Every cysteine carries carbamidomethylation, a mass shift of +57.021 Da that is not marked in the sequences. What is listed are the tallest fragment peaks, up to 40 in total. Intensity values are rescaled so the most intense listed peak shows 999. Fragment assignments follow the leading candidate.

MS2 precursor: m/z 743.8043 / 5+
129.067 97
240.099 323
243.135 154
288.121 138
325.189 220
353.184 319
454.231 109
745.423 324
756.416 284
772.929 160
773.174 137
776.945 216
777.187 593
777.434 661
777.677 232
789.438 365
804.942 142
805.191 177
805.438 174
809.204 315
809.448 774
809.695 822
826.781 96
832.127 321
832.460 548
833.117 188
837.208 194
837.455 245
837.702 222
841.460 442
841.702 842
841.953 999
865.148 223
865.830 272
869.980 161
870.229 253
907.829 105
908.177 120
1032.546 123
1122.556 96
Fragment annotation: 240.099 is b2; 325.189 is a3; 353.184 is b3; 756.416 is y19+++; 789.438 is y20+++; 832.127 is y21+++; 832.460 is y21+++ isotope; 865.148 is y22+++; 907.829 is y23+++; 1122.556 is b9
Suggested sequence: [Gln->pyro-Glu]-QQIEEQRVQVQVVERAQQVAVQEQEIARREK [low, 60%]

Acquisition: Sample origin: Homo sapiens. The peptides result from digestion with trypsin. Fragmentation type: HCD.